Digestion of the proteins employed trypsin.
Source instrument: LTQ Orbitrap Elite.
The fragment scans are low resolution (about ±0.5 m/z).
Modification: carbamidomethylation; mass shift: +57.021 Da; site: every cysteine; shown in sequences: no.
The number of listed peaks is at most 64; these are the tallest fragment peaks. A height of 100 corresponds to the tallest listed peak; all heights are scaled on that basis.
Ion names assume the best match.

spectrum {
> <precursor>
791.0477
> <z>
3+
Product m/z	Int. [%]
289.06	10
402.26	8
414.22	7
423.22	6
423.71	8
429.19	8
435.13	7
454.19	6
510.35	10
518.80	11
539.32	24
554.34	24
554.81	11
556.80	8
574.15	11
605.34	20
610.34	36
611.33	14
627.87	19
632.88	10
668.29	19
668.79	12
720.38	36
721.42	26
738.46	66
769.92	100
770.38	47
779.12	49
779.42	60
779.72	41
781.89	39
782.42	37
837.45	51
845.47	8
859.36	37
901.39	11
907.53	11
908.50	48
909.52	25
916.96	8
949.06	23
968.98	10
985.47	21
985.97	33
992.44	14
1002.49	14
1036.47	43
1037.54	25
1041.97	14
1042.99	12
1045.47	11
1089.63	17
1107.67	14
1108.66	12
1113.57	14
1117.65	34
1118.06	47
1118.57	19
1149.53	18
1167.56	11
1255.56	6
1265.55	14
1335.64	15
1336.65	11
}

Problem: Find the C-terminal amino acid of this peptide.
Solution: R, arginine.

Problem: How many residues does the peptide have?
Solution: 22 residues in total.

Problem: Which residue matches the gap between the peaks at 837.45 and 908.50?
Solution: A residue mass of 71.04, that of alanine (A), matches the observed gap of 71.05.

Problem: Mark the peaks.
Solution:
* 289.06 = y3 +GGR
* 402.26 = y4 +L
* 539.32 = y5 +H
* 610.34 = y6 +A
* 738.46 = y7 +Q
* 837.45 = y8 +V
* 908.50 = y9 +A
* 1107.67 = y11 +AQ
* 554.34 = y11²⁺
* 968.98 = y19²⁺
* 435.13 = b3 +RYD
* 907.53 = b8
* 454.19 = b8²⁺
* 1149.53 = b10 +EL
* 632.88 = b11²⁺ +D
* 916.96 = b17²⁺
* 985.47 = b18²⁺ +H
* 1041.97 = b19²⁺ +L
* 720.38 = y7-H2O
* 518.80 = b9²⁺ or y10²⁺
* 668.29 = b12²⁺ or y13²⁺
* 1036.47 = b9 or y10
* 1335.64 = y13 or b12
* 611.33 = y6 13C
* 909.52 = y9 13C
* 1108.66 = y11 13C

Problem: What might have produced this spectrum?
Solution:
#1 RYDQSDAAELDAQAVQAHLGGR	almost certain

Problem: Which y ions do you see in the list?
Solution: y3, y4, y5, y6, y7, y8, y9, y11 and y19.

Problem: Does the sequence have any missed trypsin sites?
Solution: 1; cleavage was missed after R1.

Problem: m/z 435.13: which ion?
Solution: m/z 435.13 is b3: the first 3 residues (RYD), charge 1+.